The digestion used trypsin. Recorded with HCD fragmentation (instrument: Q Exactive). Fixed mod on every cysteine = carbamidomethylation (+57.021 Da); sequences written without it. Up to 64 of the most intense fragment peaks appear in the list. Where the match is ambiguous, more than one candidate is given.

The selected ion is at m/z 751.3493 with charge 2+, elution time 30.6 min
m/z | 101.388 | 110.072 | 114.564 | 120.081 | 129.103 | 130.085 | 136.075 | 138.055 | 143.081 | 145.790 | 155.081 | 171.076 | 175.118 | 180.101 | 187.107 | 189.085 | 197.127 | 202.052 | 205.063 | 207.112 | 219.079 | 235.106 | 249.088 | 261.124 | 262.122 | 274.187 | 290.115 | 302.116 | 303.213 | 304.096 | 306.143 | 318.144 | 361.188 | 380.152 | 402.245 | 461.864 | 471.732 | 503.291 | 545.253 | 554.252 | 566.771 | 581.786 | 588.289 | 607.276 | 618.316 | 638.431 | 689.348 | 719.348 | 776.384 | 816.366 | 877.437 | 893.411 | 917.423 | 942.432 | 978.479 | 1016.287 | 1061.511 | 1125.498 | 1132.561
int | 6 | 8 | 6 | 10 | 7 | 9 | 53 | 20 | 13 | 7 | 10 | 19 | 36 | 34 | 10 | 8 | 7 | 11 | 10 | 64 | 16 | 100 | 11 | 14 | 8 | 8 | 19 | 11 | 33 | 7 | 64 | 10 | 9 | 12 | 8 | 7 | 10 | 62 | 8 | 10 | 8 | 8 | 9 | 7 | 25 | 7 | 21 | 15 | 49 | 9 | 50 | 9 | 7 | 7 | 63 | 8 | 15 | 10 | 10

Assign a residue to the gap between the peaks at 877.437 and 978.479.
The spacing of 101.042 matches threonine (T), whose residue mass is 101.048.

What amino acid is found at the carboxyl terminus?
Arginine (R).

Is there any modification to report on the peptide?
Yes. Modification list: oxidation on M5.

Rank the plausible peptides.
1. AYAAM(+15.99)TTSADTGAVR | very high

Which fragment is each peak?
175.118,y1+
274.187,y2+
402.245,y4+
503.291,y5+
618.316,y6+
689.348,y7+
776.384,y8+
877.437,y9+
978.479,y10+
235.106,b2+
306.143,b3+
1061.511,y11-CH4SO+
554.252,y11-H2O++
207.112,a2+
719.348,precursor-CH4SO++
143.081,internal-AA
171.076,internal-TS-H2O
189.085,internal-TS
219.079,internal-AM(+15.99)
249.088,internal-M(+15.99)T
290.115,internal-AAM(+15.99)
136.075,Y immonium